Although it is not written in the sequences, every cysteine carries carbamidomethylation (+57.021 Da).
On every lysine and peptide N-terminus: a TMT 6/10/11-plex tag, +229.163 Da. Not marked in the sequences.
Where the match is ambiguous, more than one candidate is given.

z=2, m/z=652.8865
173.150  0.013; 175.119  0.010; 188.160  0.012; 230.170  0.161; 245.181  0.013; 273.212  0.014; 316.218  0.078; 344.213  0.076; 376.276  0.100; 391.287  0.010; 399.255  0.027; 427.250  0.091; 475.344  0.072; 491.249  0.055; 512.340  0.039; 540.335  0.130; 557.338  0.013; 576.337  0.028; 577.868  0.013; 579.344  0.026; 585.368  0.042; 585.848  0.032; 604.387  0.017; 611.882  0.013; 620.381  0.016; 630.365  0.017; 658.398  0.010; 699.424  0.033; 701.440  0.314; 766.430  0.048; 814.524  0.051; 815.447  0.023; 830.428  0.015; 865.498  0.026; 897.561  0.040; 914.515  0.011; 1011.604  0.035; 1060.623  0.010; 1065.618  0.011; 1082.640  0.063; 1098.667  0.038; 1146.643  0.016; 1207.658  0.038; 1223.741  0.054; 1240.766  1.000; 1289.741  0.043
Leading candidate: NM[Oxidation]LPEVK 99%
Mods: oxidation on M2
Calculated mass: 1303.7576 Da
Error: +0.7 ppm
Intensity explained: 44%
Protein: Glycerol kinase (glpK, P63741)
Species: Staphylococcus aureus
Observed mass: 1303.758 Da
Stretches of unproven order: none
Assignments:
| m/z | ion |
|---|---|
| 230.170 | tag ion |
| 316.218 | a1 |
| 344.213 | b1 |
| 376.276 | y1 |
| 399.255 | y5-NH3^2+ |
| 427.250 | b2-CH4SO |
| 475.344 | y2 |
| 491.249 | b2 |
| 540.335 | b3-CH4SO |
| 576.337 | a3 |
| 604.387 | y3 |
| 701.440 | y4 |
| 766.430 | b5-CH4SO |
| 814.524 | y5 |
| 830.428 | b5 |
| 865.498 | b6-CH4SO |
| 897.561 | y6-CH4SO |

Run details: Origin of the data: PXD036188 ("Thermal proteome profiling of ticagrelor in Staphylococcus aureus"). organism=Staphylococcus aureus. Sample details: tmt mix: ticagrelor doses and temperatures (2D thermal proteome profiling). The digest was prepared with trypsin. Instrument: Q Exactive.